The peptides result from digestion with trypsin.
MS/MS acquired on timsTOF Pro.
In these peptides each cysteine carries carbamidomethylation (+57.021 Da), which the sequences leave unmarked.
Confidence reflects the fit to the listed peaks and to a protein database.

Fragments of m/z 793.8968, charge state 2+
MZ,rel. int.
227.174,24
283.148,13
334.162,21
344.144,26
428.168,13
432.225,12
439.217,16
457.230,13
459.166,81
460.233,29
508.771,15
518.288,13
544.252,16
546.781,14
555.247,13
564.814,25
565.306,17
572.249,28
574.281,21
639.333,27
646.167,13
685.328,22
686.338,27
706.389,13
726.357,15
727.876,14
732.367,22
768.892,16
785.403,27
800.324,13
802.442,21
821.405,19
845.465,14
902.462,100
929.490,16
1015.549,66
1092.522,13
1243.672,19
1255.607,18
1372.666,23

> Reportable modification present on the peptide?
Modifications to report: none.

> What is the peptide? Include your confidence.
DEVDILGLDGHIYK - 99%

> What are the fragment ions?
y6 732.367, y7 845.465, y8 902.462, y9 1015.549, y10++ 564.814, y11 1243.672, b3 344.144, b4 459.166, b5 572.249, b6 685.328, b12++ 639.333, y13-NH3++ 727.876, precursor-NH3++ 785.403, internal-IL 227.174

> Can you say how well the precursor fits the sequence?
Expected m/z 793.9067; deviation -12.4 ppm.